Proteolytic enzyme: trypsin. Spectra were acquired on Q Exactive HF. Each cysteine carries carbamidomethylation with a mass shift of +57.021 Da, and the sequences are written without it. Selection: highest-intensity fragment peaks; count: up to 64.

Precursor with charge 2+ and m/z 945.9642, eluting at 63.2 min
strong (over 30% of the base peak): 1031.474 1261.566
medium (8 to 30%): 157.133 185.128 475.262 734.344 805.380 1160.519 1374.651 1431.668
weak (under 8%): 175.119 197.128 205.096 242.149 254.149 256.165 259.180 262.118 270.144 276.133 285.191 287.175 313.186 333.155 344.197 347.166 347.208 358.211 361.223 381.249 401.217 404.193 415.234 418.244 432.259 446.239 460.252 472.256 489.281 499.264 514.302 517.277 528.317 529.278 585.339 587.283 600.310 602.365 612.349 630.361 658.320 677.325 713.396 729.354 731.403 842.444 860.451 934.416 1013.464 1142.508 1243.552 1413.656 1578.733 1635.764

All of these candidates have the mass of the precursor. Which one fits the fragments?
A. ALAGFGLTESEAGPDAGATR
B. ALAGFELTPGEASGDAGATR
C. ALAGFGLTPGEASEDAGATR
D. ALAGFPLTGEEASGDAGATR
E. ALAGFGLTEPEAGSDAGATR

E
Matched ions (b and y): 18 for A, 13 for B, 16 for C, 13 for D and 22 for E.

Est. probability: 0.99
Marked peaks: 175.119 y1, 347.208 y3, 475.262 y5, 677.325 y7, 734.344 y8, 805.380 y9, 934.416 y10, 1031.474 y11, 1160.519 y12, 1261.566 y13, 1374.651 y14, 1431.668 y15, 1578.733 y16, 1635.764 y17, 185.128 b2, 256.165 b3, 313.186 b4, 460.252 b5, 517.277 b6, 630.361 b7, 731.403 b8, 860.451 b9, 1013.464 y11-H2O, 1142.508 y12-H2O, 1243.552 y13-H2O, 1413.656 y15-H2O, 499.264 b6-H2O, 612.349 b7-H2O, 713.396 b8-H2O, 842.444 b9-H2O, 157.133 a2, 285.191 a4, 432.259 a5, 489.281 a6, 602.365 a7, 205.096 internal GF, 242.149 internal LAG, 262.118 internal GFG, 276.133 internal AGF, 333.155 internal AGFG